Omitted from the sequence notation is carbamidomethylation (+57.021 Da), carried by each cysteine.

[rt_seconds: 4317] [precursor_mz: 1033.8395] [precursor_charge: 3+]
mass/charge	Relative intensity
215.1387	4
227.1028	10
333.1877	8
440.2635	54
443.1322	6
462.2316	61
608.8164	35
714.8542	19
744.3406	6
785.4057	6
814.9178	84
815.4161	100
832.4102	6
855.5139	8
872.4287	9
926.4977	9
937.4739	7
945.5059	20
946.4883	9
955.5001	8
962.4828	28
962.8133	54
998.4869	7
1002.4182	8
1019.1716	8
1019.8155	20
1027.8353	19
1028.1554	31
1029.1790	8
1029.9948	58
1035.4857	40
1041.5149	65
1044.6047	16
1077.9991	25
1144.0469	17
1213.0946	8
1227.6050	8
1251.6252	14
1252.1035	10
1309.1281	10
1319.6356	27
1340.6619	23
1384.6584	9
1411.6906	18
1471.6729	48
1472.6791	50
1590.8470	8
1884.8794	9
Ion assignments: nothing assigned
Likeliest peptide: no reliable match
Observed mass: 3098.497 Da

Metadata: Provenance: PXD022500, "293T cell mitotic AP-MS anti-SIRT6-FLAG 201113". The material is from Homo sapiens. Sample conditions: strain: HEK293T; material: cells; treatment: paclitaxel (mitotic arrest); time: mitosis; medium: DMEM with 10% fetal bovine serum; extract: anti-FLAG immunoprecipitation, in-gel digest. Cleavage enzyme: trypsin. The measurements used Q Exactive HF as the mass spectrometer and HCD for fragmentation.